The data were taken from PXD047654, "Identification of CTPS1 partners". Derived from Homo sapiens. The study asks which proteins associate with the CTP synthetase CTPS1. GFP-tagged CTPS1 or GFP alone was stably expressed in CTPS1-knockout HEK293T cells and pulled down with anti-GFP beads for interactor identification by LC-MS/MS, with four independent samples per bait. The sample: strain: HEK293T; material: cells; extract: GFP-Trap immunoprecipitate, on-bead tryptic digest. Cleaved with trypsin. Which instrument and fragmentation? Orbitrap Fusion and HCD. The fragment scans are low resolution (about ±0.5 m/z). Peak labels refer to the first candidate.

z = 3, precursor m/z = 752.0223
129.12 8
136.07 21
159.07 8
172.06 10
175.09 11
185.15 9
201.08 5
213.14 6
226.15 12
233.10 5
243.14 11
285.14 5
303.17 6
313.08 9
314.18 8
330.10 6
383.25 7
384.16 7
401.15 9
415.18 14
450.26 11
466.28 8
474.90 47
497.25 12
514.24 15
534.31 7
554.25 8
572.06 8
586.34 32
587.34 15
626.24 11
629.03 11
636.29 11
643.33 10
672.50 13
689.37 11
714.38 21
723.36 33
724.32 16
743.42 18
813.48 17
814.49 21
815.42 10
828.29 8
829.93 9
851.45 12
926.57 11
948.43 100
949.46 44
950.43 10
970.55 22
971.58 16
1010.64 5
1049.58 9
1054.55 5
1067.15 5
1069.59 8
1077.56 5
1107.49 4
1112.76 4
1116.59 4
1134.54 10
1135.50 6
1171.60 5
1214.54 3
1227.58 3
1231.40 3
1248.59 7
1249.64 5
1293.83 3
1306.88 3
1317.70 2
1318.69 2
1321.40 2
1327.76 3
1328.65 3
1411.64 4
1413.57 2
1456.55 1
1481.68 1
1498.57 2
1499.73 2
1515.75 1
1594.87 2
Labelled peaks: 175.09 y(1) +R, 303.17 y(2) +Q, 450.26 y(3) +F, 636.29 y(4) +W, 723.36 y(5) +S, 851.45 y(6) +Q, 948.43 y(7) +P, 474.90 y(7)^2, 1077.56 y(8) +E, 1134.54 y(9) +G, 1248.59 y(10) +N, 1411.64 y(11) +Y, 1498.57 y(12) +S, 172.06 b(2) +NG, 243.14 b(3) +A, 330.10 b(4) +S, 401.15 b(5) +A, 201.08 b(5)^2, 514.24 b(6) +L, 643.33 b(7) +E, 285.14 y(2)-H2O, 1116.59 y(9)-H2O, 313.08 b(4)-NH3, 383.25 b(5)-H2O, 384.16 b(5)-NH3, 497.25 b(6)-NH3, 626.24 b(7)-NH3, 136.07 imm. Y, 159.07 imm. W, 724.32 y(5) iso1, 949.46 y(7) iso1, 1135.50 y(9) iso1, 1249.64 y(10) iso1, 1499.73 y(12) iso1
Likeliest peptide: NGASALEISYNGEPQSWFQR
Assignment confidence: confident
Lower-ranked matches: n/a
Mods: none | Chemical formula: C99H144N28O33 | Calculated monoisotopic mass: 2253.0451 Da | Precursor error: +0.0 ppm | Intensity explained: 54% | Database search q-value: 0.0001 | Observed mass: 2253.045 Da